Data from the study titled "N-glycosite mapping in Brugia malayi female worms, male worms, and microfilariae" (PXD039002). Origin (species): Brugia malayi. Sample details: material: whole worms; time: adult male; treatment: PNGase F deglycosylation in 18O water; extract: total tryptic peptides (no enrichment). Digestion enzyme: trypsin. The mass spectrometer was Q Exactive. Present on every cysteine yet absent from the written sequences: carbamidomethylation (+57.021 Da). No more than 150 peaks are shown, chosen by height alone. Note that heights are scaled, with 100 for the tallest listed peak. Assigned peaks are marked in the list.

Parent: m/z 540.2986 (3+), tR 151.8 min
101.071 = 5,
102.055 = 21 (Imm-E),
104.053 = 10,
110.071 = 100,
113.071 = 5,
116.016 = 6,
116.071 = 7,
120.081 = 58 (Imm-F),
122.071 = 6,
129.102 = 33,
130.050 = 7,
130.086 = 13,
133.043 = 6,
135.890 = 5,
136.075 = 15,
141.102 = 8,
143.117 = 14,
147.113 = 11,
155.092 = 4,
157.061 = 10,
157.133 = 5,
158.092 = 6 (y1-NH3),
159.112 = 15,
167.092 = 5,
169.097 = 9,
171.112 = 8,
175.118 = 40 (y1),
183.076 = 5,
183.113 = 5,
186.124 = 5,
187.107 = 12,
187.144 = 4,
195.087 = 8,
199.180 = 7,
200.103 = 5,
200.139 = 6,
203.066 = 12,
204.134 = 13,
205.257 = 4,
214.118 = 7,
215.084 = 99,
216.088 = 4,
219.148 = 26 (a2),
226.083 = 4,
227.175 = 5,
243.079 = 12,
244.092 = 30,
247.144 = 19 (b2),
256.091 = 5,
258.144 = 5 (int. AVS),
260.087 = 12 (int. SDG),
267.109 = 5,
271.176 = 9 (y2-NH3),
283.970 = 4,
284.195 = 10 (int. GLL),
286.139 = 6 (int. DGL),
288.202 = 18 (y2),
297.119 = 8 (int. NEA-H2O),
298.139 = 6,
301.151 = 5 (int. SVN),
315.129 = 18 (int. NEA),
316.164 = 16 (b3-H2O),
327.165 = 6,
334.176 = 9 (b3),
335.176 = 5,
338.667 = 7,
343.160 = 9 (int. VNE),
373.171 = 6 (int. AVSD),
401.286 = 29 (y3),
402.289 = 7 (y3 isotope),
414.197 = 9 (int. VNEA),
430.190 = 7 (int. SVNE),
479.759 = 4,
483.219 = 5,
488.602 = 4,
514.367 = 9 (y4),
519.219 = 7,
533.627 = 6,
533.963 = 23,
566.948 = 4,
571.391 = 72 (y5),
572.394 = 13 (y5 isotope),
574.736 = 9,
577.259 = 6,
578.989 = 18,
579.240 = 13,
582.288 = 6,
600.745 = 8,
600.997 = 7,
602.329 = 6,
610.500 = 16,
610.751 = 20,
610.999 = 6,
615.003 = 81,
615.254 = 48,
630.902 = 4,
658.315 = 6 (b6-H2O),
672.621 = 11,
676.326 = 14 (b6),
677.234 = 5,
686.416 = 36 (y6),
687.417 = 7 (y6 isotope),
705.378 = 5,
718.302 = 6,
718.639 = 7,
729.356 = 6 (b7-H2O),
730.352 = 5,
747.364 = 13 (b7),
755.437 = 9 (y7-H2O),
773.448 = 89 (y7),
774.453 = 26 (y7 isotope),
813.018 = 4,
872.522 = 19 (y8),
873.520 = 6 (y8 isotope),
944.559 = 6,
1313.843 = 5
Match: VFSVNEAVSDGLLIR (confidence 99%)
Mods: none | Calculated mass: 1617.8726 Da | Precursor error: +0.8 ppm | Source protein: Calponin-homology (CH) domain-containing protein (Bm7639, A0A4E9FH07) | Location: 2106-2120 | Organism: Brugia malayi | Observed mass: 1617.874 Da